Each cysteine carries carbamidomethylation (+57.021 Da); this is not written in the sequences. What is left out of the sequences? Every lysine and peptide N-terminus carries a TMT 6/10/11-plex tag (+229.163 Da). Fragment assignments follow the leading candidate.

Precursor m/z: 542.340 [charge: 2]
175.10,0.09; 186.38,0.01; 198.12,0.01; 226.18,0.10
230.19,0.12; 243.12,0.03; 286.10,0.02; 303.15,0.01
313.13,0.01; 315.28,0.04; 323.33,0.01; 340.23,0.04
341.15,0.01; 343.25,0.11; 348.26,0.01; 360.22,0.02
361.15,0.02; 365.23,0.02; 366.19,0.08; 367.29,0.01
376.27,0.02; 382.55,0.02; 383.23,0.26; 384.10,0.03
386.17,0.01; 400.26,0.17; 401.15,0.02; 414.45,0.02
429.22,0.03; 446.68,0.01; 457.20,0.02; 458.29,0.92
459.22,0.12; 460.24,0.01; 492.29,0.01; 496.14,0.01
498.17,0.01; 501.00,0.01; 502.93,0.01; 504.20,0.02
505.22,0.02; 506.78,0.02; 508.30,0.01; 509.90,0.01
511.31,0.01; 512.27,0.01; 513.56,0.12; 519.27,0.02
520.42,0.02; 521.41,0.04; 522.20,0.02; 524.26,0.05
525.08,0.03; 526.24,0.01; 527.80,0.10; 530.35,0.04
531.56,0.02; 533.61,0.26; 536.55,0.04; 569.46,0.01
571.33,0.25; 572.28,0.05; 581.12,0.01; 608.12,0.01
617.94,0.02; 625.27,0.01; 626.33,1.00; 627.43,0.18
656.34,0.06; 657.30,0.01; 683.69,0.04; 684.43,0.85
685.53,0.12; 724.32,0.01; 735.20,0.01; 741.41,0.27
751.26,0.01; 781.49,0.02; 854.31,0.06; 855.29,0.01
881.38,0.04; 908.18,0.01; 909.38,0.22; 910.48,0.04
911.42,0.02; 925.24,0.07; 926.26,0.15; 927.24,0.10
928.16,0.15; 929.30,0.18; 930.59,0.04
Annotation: y1 +R (175.10); y3 +PQ (400.26); y5 +LL (626.33); y6 +D (741.41); b1 +L (343.25); b2 +D (458.29); b3 +L (571.33); b4 +L (684.43); y3-NH3 (383.23); a1 (315.28); a4 (656.34); p-H2O++ (533.61); y3-NH3 M+1 (384.10); y3 M+1 (401.15); b2 M+1 (459.22); b3 M+1 (572.28); y5 M+1 (627.43); b4 M+1 (685.53)
Sequence: LDLLPQR
Match confidence: 0.98
Intensity explained: 65%
Cleavages seen: 5 of 6
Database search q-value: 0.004
From protein: E3 ubiquitin-protein ligase CBL (CBL, P22681)
Species: Homo sapiens
Precursor neutral mass: 1082.665 Da

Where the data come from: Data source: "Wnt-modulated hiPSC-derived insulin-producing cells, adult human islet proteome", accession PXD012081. organism=Homo sapiens. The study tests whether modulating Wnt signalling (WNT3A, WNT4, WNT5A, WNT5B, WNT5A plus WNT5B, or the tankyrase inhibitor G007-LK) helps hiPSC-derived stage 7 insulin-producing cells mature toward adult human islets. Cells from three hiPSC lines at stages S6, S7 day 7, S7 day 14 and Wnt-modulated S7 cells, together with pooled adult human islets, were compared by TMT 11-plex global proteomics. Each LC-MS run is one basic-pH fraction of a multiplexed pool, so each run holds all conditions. Sample conditions: run type: fraction series; material: hiPSC-derived pancreatic endocrine cells and adult pancreatic islets (mixed in TMT pool); extract: basic pH reversed-phase peptide fraction. Proteolysis: trypsin. Mass spectrometer: Orbitrap Fusion. Fragmentation method: CID. Expect fragment mass errors of up to 0.5 m/z.